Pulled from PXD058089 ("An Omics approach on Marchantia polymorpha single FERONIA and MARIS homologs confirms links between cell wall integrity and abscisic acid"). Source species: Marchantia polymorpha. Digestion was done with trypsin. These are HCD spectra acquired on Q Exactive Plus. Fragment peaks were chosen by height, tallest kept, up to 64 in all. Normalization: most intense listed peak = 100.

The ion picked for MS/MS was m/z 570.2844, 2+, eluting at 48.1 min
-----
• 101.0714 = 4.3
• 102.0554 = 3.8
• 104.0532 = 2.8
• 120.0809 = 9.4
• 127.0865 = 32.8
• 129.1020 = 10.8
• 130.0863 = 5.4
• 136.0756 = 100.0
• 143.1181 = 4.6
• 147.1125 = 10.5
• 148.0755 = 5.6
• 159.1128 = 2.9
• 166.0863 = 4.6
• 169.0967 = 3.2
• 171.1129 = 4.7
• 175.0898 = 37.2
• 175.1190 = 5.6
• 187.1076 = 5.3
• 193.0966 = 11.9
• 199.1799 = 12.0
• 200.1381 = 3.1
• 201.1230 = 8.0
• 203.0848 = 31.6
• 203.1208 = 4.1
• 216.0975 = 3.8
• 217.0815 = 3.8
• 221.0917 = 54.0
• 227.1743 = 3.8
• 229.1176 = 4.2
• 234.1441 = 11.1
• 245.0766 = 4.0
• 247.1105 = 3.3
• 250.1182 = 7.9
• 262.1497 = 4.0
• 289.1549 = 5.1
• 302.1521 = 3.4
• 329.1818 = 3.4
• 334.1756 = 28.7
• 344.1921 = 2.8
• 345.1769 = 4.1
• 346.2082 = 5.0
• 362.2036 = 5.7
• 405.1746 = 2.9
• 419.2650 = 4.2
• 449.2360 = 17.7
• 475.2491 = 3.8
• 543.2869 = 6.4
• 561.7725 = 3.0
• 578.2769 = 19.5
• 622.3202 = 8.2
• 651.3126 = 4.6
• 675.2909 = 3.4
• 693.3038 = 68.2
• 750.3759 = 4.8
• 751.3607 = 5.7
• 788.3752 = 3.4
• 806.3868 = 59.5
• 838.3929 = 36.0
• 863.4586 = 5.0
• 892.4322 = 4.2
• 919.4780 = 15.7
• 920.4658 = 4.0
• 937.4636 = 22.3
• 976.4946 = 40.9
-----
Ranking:
  YGLLDESQSK 99%
PTMs: none; Explained intensity: 65%; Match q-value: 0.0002; Protein: Uncharacterized protein (AXG93_763s1150, A0A176WR50); Protein positions: 85-94; Precursor neutral mass: 1138.554 Da; Order taken from the database: none
Ions assigned:
136.0756  Imm-Y
693.3038  y6
806.3868  y7
221.0917  b2
976.4946  y9
334.1756  b3
578.2769  y5
449.2360  y4
919.4780  y8
199.1799  int. LL-CO
193.0966  a2
234.1441  y2
129.1020  y1-H2O
147.1125  y1
201.1230  int. LD-CO
362.2036  y3
130.0863  y1-NH3
171.1129  int. GL
143.1181  int. GL-CO
101.0714  Imm-Q
229.1176  int. LD
345.1769  y3-NH3
245.0766  int. DE
102.0554  Imm-E
216.0975  int. SQ
217.0815  int. ES
227.1743  int. LL
675.2909  y6-H2O
788.3752  y7-H2O
561.7725  precursor-NH3²⁺
344.1921  y3-H2O